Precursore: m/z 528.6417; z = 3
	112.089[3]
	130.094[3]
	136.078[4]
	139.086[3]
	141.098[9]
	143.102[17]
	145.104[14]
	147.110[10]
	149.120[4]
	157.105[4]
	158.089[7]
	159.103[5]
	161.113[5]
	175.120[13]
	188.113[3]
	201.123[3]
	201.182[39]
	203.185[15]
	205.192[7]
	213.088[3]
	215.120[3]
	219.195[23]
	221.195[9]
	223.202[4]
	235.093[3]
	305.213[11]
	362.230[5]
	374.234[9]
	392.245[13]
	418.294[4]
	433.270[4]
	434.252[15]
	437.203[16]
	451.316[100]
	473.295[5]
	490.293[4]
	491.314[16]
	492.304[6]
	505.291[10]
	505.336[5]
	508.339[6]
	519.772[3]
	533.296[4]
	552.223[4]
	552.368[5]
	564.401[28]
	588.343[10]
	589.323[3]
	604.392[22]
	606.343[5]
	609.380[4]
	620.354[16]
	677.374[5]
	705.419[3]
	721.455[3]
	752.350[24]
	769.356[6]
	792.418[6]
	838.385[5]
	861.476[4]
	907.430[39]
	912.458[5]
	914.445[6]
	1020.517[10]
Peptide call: [iTRAQ8plex]-EATADDLIK[iTRAQ8plex]
Confidence: 99%
Alternatives: none in contention
Matched intensity: 34%; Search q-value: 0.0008; Taxon: Homo sapiens; Precursor neutral mass: 1582.903 Da
Peak assignments: whole tag 305.213, b1 434.252, y1 451.316, b2 505.291, y2 564.401, b3 606.343, b4 677.374, b6 907.430, b7 1020.517

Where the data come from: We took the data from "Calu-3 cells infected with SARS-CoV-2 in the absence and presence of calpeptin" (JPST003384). Sample organism: Homo sapiens. Conditions of this sample: strain: Calu-3; material: cells. enzyme=trypsin. MS used: TripleTOF 5600.